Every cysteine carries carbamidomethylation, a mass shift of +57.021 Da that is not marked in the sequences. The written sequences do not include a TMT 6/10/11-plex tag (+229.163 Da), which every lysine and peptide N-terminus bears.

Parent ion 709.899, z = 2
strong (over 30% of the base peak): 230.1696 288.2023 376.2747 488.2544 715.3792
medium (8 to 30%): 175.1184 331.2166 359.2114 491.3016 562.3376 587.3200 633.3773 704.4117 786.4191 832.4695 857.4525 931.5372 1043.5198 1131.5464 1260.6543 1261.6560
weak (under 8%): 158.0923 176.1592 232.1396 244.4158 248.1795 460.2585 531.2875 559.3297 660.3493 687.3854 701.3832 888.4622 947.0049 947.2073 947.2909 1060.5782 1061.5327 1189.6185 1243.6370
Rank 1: EEVQAAADK
Match probability: 99%
Molecular formula: C55[13C]8H105N13[15N]2O21
Monoisotopic mass: 1417.7819 Da
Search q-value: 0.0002
Protein: Uncharacterized protein (CHLRE_12g561400v5, A0A2K3D5G8)
Protein positions: 134-142
Protein's organism: Chlamydomonas reinhardtii
Observed mass: 1417.783 Da
Peaks accounted for:
tag ion	230.1696
a1	331.2166
b1	359.2114
y1	376.2747
a2	460.2585
b2	488.2544
y2	491.3016
a3	559.3297
y3	562.3376
b3	587.3200
y4	633.3773
y5-NH3	687.3854
precursor-NH3(2+)	701.3832
y5	704.4117
b4	715.3792
b5	786.4191
y6	832.4695
b6	857.4525
y7	931.5372
b8	1043.5198
y8	1060.5782

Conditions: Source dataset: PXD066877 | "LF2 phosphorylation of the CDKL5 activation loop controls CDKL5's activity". The sample originates from Chlamydomonas reinhardtii. The sample: method: TMT 6-plex, Q Exactive Plus. Cleavage enzyme: trypsin. Fragmentation: HCD.